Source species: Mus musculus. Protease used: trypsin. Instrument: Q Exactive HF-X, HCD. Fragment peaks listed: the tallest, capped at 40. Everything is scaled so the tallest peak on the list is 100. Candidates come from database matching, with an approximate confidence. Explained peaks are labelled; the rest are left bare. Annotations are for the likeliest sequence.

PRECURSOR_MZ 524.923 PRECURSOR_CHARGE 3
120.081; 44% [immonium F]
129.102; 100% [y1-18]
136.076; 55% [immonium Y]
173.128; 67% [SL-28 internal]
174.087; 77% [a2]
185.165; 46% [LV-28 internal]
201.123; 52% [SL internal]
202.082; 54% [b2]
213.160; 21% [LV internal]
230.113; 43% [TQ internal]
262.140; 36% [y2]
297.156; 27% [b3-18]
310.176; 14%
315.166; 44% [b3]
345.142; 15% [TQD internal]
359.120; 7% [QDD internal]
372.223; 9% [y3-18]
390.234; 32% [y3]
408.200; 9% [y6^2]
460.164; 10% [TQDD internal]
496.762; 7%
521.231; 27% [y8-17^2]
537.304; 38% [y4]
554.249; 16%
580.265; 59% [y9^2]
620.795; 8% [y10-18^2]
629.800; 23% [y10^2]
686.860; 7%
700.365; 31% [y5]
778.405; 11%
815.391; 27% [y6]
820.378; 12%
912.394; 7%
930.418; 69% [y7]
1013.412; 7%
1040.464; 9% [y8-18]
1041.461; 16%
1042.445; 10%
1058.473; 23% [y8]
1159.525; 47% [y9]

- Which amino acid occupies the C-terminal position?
  K (lysine).

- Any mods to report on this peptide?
  No modifications to list.

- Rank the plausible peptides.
  NSLVTQDDYFKDK (confidence 0.99)

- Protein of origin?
  Deleted in azoospermia-like (Dazl, Q64368), residues 268 to 280.

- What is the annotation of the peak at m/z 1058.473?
  Peak m/z 1058.473 -> y8: the last 8 residues (QDDYFKDK), charge 1+.

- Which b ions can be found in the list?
  b2 and b3.